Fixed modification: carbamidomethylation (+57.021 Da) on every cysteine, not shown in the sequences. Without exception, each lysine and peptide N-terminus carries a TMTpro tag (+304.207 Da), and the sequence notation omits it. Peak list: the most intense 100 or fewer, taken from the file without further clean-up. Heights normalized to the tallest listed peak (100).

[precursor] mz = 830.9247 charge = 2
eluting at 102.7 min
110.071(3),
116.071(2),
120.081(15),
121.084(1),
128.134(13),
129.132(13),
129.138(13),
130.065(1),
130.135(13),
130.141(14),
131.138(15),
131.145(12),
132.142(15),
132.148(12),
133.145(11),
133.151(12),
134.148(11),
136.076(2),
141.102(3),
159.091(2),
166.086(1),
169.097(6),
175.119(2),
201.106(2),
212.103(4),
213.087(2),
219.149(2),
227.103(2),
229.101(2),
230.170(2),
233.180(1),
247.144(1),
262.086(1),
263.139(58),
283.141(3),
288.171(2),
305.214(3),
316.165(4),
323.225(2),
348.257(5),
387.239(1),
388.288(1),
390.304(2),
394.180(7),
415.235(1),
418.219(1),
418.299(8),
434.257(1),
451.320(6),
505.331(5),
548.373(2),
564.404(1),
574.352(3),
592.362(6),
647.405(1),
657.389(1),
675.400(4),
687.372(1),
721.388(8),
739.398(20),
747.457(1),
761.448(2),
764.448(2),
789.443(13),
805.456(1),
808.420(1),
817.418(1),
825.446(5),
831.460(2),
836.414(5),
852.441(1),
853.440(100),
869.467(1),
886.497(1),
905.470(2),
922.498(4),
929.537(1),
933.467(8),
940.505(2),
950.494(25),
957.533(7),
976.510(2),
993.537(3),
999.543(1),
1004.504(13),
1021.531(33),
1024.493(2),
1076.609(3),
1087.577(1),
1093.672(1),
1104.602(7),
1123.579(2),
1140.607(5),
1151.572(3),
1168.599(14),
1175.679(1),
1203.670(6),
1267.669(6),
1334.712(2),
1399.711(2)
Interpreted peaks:
120.08: immonium F
121.08: immonium F isotope
128.13: tag reporter
129.13: tag reporter
129.14: tag reporter
130.14: tag reporter
130.14: tag reporter
131.14: tag reporter
131.15: tag reporter
132.14: tag reporter
132.15: tag reporter
133.15: tag reporter
133.15: tag reporter
134.15: tag reporter
141.10: int PA-CO
166.09: y1
169.10: int PA
201.11: int MP-CO
212.10: int NP
219.15: int FV-CO
229.10: int MP
247.14: int FV
262.09: int M(ox)N
263.14: y2
283.14: int NPA
305.21: intact tag
316.17: int PAF
390.30: a1
394.18: y3
415.24: int PAFV
418.30: b1
505.33: b2
574.35: b3-H2O
592.36: b3
675.40: b4-CH4SO
721.39: b4-H2O
739.40: b4
789.44: b5-CH4SO
825.45: a5
836.41: b5-NH3
853.44: b5
886.50: b6-CH4SO
922.50: a6
933.47: b6-NH3
950.49: b6
957.53: b7-CH4SO
993.54: a7
1004.50: b7-NH3
1021.53: b7
1104.60: b8-CH4SO
1140.61: a8
1151.57: b8-NH3
1168.60: b8
1203.67: b9-CH4SO
1267.67: b9
1334.71: b10-CH4SO
Interpretation: LSSM(ox)NPAFVMPF, very strong
Modified residues: oxidation on M4
Formula: C70[13C]7H118N14[15N]2O20S2
Precursor error: +1.4 ppm
Intensity explained: 88%
Bond coverage: 11 of 11
Source protein: Serine/threonine-protein kinase mTOR (Mtor, P42346)
Species: Rattus norvegicus
Neutral mass: 1659.835 Da

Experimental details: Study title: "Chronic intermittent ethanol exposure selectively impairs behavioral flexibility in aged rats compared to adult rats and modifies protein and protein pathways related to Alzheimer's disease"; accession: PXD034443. Species sampled: Rattus norvegicus. Conditions of this sample: material: hippocampus; time: aged (70 weeks old at start); tmt mix: ethanol gavage and water gavage rats; fraction: 13. Enzymatic digestion was performed using trypsin. Mass spectrometer: Q Exactive HF.